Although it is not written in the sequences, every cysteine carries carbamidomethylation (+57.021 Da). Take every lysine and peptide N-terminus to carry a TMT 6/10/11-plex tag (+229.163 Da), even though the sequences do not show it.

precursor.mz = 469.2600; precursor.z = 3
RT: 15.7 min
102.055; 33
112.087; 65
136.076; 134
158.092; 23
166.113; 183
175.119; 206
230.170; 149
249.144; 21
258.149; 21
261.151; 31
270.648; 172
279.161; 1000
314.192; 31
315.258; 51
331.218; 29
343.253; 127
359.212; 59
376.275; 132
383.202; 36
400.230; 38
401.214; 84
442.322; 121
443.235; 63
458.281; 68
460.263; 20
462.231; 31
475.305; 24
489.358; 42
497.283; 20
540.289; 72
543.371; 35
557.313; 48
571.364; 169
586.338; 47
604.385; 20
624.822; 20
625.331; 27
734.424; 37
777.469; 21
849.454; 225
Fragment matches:
- y1, 175.12
- y2, 331.22
- y2 2+, 166.11
- y3, 460.26
- y4, 557.31
- y4 2+, 279.16
- b1, 343.25
- b2, 442.32
- b3, 571.36
- b4, 734.42
- b5, 849.45
- y1-NH3, 158.09
- y2-NH3, 314.19
- y3-NH3, 443.24
- y4-NH3, 540.29
- y4-NH3 2+, 270.65
- a1, 315.26
- a3, 543.37
- internal-PER, 383.20
- immonium E, 102.06
- immonium R-NH3, 112.09
- immonium Y, 136.08
- intact tag, 230.17
Possible identities:
#1 LVEYDPERR: firm, 99%
Modifications: only the fixed ones
Monoisotopic mass: 1404.7564 Da
Matched intensity: 81%
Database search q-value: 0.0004
Source protein: H/ACA ribonucleoprotein complex subunit DKC1 (DKC1, Q5ZJH9)
Observed mass: 1404.758 Da
Stretches of unproven order: none

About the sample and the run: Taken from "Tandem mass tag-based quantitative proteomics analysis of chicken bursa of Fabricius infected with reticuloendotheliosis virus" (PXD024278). The biological material was derived from Gallus gallus. Recorded for this sample: strain: specific-pathogen-free chicken; material: bursa of Fabricius; fraction: 5. The sample was digested using trypsin. Spectra from Q Exactive Plus, fragmentation method HCD.